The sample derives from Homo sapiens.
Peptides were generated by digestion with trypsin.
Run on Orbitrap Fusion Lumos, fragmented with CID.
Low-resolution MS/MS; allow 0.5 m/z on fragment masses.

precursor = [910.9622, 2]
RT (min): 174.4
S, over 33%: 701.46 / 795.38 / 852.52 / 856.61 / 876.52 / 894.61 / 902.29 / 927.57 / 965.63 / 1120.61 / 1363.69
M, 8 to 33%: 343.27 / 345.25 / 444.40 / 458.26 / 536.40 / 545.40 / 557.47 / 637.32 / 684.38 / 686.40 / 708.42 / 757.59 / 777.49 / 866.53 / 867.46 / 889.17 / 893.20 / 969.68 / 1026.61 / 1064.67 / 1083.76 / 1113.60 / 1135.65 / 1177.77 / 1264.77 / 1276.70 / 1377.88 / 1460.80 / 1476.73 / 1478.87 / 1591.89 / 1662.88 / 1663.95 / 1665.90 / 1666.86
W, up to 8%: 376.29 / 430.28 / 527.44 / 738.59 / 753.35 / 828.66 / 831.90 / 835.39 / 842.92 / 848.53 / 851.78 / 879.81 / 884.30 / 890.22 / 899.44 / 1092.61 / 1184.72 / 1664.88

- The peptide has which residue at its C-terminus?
  Arginine, symbol R.

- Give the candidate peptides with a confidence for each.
  [TMT6plex]-DLSYSVPEGPWWR
Probability correct: 99%

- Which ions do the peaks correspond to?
  343.27 (y2-H2O) | 345.25 (b1) | 430.28 (a2) | 458.26 (b2) | 527.44 (b3-H2O) | 545.40 (b3) | 557.47 (y9(2+)) | 684.38 (y5-NH3) | 701.46 (y5) | 708.42 (b4) | 777.49 (b5-H2O) | 795.38 (b5) | 866.53 (a6) | 876.52 (b6-H2O) | 894.61 (b6) | 902.29 (precursor-H2O(2+)) | 927.57 (y7) | 1026.61 (y8) | 1092.61 (a8) | 1113.60 (y9) | 1120.61 (b8) | 1177.77 (b9) | 1276.70 (y10) | 1363.69 (y11) | 1460.80 (b11) | 1476.73 (y12)

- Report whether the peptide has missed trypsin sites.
  There are none.

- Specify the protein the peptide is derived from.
  ATP-binding cassette sub-family G member 1 (ABCG1, P45844), residues 81 to 93.

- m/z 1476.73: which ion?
  The peak at m/z 1476.73 is y12: the last 12 residues (LSYSVPEGPWWR), charge 1+.